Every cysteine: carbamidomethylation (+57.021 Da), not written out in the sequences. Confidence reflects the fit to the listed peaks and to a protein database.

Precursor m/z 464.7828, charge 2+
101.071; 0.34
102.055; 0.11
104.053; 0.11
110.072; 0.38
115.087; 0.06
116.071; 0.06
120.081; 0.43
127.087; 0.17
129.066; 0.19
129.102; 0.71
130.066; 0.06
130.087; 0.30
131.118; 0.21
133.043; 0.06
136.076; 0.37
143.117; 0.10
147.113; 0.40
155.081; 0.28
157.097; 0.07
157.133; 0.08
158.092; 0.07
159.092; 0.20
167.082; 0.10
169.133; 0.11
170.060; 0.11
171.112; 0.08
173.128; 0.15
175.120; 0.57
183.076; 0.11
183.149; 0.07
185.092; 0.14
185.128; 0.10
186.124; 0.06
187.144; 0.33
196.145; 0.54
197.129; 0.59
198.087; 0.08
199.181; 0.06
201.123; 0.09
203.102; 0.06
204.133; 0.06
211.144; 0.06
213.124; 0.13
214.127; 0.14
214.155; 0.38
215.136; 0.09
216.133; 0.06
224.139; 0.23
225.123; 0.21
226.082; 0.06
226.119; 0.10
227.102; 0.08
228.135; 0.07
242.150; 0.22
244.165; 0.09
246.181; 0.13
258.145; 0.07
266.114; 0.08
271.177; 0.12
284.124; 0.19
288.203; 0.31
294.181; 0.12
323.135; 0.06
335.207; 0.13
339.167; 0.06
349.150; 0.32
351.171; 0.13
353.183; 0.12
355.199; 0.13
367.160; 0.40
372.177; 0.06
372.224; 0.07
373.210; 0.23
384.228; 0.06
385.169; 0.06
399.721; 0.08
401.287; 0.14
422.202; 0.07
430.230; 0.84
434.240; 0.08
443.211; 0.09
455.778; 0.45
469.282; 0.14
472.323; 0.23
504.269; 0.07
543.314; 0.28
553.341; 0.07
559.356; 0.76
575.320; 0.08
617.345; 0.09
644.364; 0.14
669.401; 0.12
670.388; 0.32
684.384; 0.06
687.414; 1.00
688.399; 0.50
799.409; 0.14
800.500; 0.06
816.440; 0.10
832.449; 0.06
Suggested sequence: QIQSAILR
P(correct): 99%
Lower-ranked matches: none close
PTMs: none | Formula: C40H73N13O12 | Precursor error: +0.9 ppm | Matched intensity: 31% | Backbone bonds with an ion: 7 of 7 | Order not shown by the fragments: none
Ion assignments: a1 = 101.071; y1-17 = 158.092; y1 = 175.120; a2 = 214.155; b2-18 = 224.139; b2-17 = 225.123; b2 = 242.150; y2-17 = 271.177; y2 = 288.203; y6-18^2 = 335.207; b3-17 = 353.183; y3 = 401.287; precursor-18^2 = 455.778; y4 = 472.323; y5 = 559.356; y6-18 = 669.401; y6-17 = 670.388; y6 = 687.414; y7 = 800.500

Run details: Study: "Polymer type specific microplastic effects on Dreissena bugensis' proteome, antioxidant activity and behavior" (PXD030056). Sample organism: Dreissena rostriformis bugensis. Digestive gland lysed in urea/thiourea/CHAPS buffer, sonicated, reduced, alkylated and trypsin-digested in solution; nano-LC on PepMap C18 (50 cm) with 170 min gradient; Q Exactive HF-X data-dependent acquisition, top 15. Sample conditions: material: digestive gland. For digestion, trypsin was used. Data were collected on Q Exactive HF-X.